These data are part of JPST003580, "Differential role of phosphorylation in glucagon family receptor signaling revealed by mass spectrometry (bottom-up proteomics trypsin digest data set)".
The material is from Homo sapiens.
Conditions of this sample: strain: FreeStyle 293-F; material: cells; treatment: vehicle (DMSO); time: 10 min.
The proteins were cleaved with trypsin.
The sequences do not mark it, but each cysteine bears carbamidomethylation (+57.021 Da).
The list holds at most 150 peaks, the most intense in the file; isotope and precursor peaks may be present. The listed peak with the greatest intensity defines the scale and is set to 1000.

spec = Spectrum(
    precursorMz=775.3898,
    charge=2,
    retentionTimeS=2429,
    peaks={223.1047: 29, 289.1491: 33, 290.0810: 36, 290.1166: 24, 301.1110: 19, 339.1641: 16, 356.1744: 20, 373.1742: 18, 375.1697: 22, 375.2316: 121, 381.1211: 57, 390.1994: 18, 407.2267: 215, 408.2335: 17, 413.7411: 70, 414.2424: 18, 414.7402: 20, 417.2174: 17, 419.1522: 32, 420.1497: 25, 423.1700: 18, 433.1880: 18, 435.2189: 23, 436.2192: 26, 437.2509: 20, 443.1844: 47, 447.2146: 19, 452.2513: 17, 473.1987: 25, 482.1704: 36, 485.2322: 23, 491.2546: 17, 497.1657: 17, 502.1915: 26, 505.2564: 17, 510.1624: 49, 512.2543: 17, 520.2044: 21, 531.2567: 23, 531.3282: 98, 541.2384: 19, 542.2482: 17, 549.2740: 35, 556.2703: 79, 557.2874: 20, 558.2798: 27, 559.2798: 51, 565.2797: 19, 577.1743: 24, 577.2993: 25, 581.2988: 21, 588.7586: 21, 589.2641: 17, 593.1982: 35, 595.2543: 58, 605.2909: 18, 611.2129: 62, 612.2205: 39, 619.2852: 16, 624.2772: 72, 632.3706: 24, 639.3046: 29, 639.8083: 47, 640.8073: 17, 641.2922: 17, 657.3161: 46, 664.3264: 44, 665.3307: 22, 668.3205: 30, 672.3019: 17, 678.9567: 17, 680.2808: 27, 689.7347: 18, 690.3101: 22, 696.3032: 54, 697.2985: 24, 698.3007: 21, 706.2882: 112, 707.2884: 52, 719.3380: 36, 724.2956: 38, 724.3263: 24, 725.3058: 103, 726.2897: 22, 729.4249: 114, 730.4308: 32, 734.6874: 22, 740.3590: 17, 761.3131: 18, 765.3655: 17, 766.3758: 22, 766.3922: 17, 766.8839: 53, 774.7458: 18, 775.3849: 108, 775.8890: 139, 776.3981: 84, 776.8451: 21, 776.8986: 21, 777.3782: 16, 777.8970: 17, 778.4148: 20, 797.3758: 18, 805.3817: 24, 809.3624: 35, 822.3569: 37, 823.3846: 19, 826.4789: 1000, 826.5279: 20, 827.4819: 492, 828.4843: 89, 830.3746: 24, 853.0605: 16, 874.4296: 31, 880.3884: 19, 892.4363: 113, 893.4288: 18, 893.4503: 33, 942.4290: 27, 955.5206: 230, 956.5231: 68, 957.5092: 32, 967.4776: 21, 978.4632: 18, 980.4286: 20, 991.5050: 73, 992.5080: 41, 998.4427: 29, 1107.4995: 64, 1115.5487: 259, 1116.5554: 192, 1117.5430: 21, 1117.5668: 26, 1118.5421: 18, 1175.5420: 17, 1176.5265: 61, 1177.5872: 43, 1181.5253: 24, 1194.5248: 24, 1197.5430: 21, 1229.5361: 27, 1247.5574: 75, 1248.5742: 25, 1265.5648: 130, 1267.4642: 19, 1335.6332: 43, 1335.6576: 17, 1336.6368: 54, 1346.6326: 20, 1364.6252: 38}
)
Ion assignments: y3 +SLR = 375.2316; y5 +GV = 531.3282; y6 +T = 632.3706; y7 +P = 729.4249; y8 +P = 826.4789; y8^2+ = 413.7411; y9 +E = 955.5206; y10 +C = 1115.5487; y10^2+ = 558.2798; y11^2+ +Y = 639.8083; y12 +G = 1335.6332; y12^2+ = 668.3205; b4 = 435.2189; b5 +C = 595.2543; b6 +E = 724.2956; b11 = 1175.5420; y10-H2O^2+ = 549.2740; b4-H2O = 417.2174; b6-H2O = 706.2882; a4 = 407.2267; a6 = 696.3032; precursor-H2O^2+ = 766.3758; precursor^2+ = 775.3849; internal CE = 290.0810; internal GYC = 381.1211; internal PPTGV = 452.2513; internal TGYC = 482.1704; internal GYCE = 510.1624; a4 iso1 = 408.2335; y8^2+ iso1 = 414.2424; b6-H2O iso1 = 707.2884; y7 iso1 = 730.4308; precursor^2+ iso1 = 775.8890; y8 iso1 = 827.4819; y8 iso2 = 828.4843; y9 iso1 = 956.5231; y10 iso1 = 1116.5554; y10 iso2 = 1117.5668; y12 iso1 = 1336.6368
Possible peptides:
  LTGYCEPPTGVSLR - 99%
Modified residues: only the fixed ones
Formula: C67H108N18O22S
Theoretical neutral mass: 1548.7606 Da
Mass error: +2.8 ppm
Bonds covered: 9 of 13
Neutral mass: 1548.765 Da
Specificity: one end was not made by the enzyme